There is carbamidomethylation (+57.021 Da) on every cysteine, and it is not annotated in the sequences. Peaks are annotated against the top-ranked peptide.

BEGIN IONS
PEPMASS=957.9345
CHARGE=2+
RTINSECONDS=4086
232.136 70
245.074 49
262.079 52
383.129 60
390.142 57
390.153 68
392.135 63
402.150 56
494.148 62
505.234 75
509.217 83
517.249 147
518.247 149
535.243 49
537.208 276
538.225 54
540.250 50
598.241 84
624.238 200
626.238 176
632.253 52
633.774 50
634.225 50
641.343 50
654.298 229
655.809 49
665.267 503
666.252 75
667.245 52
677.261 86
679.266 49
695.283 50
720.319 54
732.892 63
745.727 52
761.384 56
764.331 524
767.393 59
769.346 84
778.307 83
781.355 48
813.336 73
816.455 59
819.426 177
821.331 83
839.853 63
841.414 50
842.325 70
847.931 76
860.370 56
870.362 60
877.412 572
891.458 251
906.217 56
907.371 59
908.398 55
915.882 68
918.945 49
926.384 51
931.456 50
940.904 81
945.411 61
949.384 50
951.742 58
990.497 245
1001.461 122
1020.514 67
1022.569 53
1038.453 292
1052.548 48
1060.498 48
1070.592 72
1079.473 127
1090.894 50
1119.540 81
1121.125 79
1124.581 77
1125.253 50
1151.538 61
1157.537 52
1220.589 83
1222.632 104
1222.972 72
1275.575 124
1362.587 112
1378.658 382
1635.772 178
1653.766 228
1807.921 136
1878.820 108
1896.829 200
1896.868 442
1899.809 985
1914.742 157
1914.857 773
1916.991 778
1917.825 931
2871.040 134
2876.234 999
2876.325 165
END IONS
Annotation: 232.136 is y2 | 505.234 is y5 | 665.267 is y6 | 764.331 is y7 | 877.412 is y8 | 990.497 is y9 | 1119.540 is y10 | 1220.589 is y11 | 1378.658 is y13 | 1653.766 is y15 | 390.142 is b3 | 537.208 is b4 | 624.238 is b5 | 695.283 is b6 | 1038.453 is b9 | 1151.538 is b10 | 1635.772 is y15-H2O | 677.261 is b6-H2O | 778.307 is b7-H2O | 907.371 is b8-H2O | 509.217 is a4 | 1914.857 is precursor
Likeliest peptide: TCQFSATELIVCSADGR
Conf.: 99%
Elemental formula: C78H127N23O29S2; Monoisotopic mass: 1913.8611 Da; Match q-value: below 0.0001; Observed mass: 1913.854 Da; Residues whose order the peaks leave open: T1-C2, S13-D15, G16-R17

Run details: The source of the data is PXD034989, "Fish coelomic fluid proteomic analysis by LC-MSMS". Proteins were digested with trypsin. Acquired on timsTOF Pro.